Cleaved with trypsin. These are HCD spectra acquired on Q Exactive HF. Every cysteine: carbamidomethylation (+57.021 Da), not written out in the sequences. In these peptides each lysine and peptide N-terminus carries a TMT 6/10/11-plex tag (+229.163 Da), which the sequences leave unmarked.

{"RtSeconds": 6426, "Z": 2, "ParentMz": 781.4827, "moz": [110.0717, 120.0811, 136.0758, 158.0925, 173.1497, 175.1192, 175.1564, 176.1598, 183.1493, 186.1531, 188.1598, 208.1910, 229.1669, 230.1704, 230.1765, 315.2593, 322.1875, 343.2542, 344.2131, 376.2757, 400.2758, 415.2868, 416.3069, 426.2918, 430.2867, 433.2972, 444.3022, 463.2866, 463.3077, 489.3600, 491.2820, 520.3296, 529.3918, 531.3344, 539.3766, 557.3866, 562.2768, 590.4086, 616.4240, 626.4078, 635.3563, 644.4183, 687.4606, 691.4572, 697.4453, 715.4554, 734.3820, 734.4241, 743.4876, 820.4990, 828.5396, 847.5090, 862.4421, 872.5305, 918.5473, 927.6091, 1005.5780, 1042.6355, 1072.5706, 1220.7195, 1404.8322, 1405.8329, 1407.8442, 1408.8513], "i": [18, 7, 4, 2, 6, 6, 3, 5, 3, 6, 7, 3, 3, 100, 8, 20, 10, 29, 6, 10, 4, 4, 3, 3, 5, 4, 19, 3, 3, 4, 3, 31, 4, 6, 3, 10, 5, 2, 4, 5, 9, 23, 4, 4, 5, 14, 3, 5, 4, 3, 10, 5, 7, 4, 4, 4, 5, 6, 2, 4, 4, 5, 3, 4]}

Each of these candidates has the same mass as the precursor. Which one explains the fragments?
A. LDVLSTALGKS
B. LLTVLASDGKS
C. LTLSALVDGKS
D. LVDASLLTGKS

(C)
Counting the matched b and y ions gives 4 for A, 8 for B, 15 for C and 4 for D.

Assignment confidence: 0.99
Identified fragments:
y2+	463.3077
y3+	520.3296
y4+	635.3563
y5+	734.4241
y6+	847.5090
y7+	918.5473
y8+	1005.5780
b1+	343.2542
b2+	444.3022
b3+	557.3866
b4+	644.4183
b5+	715.4554
b6+	828.5396
b7+	927.6091
b8+	1042.6355
b2-H2O+	426.2918
b3-H2O+	539.3766
b4-H2O+	626.4078
b5-H2O+	697.4453
a1+	315.2593
a2+	416.3069
a3+	529.3918
a4+	616.4240
a5+	687.4606
int GK	415.2868
cleaved tag	230.1704